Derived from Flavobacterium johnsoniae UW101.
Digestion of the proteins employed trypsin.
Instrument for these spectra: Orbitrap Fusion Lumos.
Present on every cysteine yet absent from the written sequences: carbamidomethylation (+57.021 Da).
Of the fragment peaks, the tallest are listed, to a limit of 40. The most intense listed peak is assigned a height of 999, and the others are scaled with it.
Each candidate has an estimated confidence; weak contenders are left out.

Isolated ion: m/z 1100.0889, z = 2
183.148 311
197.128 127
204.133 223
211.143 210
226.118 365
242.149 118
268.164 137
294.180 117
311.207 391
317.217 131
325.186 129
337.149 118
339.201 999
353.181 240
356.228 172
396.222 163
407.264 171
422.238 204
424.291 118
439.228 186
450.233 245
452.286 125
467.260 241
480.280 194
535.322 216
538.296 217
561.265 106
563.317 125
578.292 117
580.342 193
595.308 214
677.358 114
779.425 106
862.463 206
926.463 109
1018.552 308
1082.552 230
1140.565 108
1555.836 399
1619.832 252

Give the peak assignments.
ion	m/z
internal PL-CO	183.148
y2	204.133
internal PL	211.143
b3	226.118
internal LQ	242.149
internal GPL	268.164
a4	311.207
y3	317.217
internal PLN	325.186
b4	339.201
internal GPLQ	396.222
internal PLNN	439.228
b5-NH3	450.233
internal PLQL	452.286
b5	467.260
y4	480.280
internal PLNNV	538.296
b6-NH3	563.317
b6	580.342
y5	595.308
y7	779.425
y8-CH4SO	862.463
y8	926.463
y10-CH4SO	1018.552
y10	1082.552
y15-CH4SO	1555.836
y15	1619.832

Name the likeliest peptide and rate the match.
AGPLQLPLNNVGVM[+15.9949]ALDYLGK 99%

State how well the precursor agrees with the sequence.
Calculated m/z: 1100.0957; error: -6.2 ppm.

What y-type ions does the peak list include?
y2, y3, y4, y5, y7, y8, y10 and y15.

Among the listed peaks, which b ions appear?
b3, b4, b5 and b6.